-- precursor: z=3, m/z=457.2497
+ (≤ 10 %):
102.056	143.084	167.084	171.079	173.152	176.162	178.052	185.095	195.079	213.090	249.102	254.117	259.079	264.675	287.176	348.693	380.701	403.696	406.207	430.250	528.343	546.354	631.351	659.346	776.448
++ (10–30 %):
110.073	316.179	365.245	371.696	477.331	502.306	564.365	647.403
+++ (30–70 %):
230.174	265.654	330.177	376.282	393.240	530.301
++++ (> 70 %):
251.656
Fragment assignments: 376.282 -> y1; 477.331 -> y2; 564.365 -> y3; 393.240 -> b1; 530.301 -> b2; 265.654 -> b2++; 659.346 -> b3; 330.177 -> b3++; 403.696 -> b4++; 546.354 -> y3-H2O; 647.403 -> y4-CH4SO; 776.448 -> y5-CH4SO; 365.245 -> a1; 502.306 -> a2; 631.351 -> a3; 102.056 -> imm(E); 110.073 -> imm(H); 230.174 -> whole tag
Peptide: (tmt)-YHEM(ox)STK(tmt) (99%)
Chemical formula: C54[13C]8H98N12[15N]2O18S | Explained intensity: 69% | Bond coverage: 6 of 6 | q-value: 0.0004 | From protein: Glycolate oxidase iron-sulfur subunit (Dhaf_4384, B8FVI7) | Species: Desulfitobacterium hafniense | Precursor neutral mass: 1368.727 Da | Residues the ladder does not order: none

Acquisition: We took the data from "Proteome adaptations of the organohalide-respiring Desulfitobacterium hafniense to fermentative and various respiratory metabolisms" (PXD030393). The sample was obtained from Desulfitobacterium hafniense DCB-2. Sample conditions: strain: DCB-2; material: cells; extract: OFF-Gel peptide fraction; fraction: 09. The proteins had been digested by trypsin. Measured on Orbitrap Fusion Lumos (HCD).